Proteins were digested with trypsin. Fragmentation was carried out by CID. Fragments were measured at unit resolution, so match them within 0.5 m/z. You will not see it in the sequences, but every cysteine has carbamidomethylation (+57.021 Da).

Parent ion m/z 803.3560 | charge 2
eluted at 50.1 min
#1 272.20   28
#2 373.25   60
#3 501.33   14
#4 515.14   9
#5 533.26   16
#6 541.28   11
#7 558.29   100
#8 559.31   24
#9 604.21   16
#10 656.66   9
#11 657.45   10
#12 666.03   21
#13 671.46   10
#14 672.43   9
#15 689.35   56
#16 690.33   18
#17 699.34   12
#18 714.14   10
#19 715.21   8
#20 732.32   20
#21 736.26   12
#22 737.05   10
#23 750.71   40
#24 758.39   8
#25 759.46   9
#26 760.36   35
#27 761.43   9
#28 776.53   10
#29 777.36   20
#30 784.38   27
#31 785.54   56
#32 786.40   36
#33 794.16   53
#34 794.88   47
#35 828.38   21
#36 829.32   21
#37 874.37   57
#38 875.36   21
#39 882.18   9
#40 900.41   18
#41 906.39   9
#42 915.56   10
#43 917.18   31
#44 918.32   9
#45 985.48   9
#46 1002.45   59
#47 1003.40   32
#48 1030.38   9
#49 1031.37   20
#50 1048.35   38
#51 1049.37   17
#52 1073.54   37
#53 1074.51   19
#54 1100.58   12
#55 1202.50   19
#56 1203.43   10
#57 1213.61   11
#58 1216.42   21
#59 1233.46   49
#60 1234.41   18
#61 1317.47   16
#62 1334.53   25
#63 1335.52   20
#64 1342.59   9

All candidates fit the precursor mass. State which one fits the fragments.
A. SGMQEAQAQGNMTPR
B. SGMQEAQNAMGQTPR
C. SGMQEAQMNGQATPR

Answer: B

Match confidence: confident
Peak labels:
  558.29 y5
  373.25 y3
  1002.45 y9
  874.37 y8
  689.35 y6
  794.16 parent-H2O++
  1233.46 b12
  1048.35 b10
  1073.54 y10
  760.36 y7
  1003.40 y9 13C
  272.20 y2
  1334.53 b13
  559.31 y5 13C
  875.36 y8 13C
  666.03 y12++
  1216.42 b12-NH3
  829.32 b8-NH3
  828.38 b8-H2O
  1031.37 b10-NH3
  732.32 b7
  1335.52 b13 13C
  1202.50 y11
  1074.51 y10 13C
  1234.41 b12 13C
  690.33 y6 13C
  900.41 b9-NH3
  1049.37 b10 13C
  604.21 b6
  1317.47 b13-NH3
  533.26 b5
  501.33 y4
  541.28 y5-NH3
  1203.43 y11 13C
  1030.38 b10-H2O
  515.14 b5-H2O
  761.43 y7 13C
  985.48 y9-NH3